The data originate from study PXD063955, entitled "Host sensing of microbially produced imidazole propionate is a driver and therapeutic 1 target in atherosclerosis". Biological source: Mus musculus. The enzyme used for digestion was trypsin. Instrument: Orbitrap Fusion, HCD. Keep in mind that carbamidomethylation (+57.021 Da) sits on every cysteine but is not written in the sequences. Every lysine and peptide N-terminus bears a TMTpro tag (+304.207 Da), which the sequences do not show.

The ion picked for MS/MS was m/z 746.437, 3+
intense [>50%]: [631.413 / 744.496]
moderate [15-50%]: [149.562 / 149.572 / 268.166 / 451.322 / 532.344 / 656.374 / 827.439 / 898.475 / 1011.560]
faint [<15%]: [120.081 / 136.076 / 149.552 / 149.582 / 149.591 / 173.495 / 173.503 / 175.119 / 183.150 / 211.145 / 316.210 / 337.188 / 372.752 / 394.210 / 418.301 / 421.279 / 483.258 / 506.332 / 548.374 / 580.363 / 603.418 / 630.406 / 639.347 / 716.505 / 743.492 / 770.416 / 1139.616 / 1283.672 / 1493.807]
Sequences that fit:
* INVLPLGSGAIAGNPLGVDR, 99%
Mods: only the fixed ones
Formula: C93[13C]7H170N26[15N]2O29
Monoisotopic mass: 2236.2864 Da
Cleavages seen: 12 of 19
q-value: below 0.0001
Species: Mus musculus
Residues whose order the peaks leave open: P5-L6, G7-S8, G9-A10, P15-D19
Explained peaks: y1 at 175.119, y6 at 656.374, y7 at 770.416, y8 at 827.439, y9 at 898.475, y10 at 1011.560, y12 at 1139.616, y14 at 1283.672, y16 at 1493.807, b1 at 418.301, b2 at 532.344, b3 at 631.413, b4 at 744.496, y6-NH3 at 639.347, a3 at 603.418, a4 at 716.505, internal LP-CO at 183.150, internal LP at 211.145, internal PLG at 268.166, internal PLGSGA at 483.258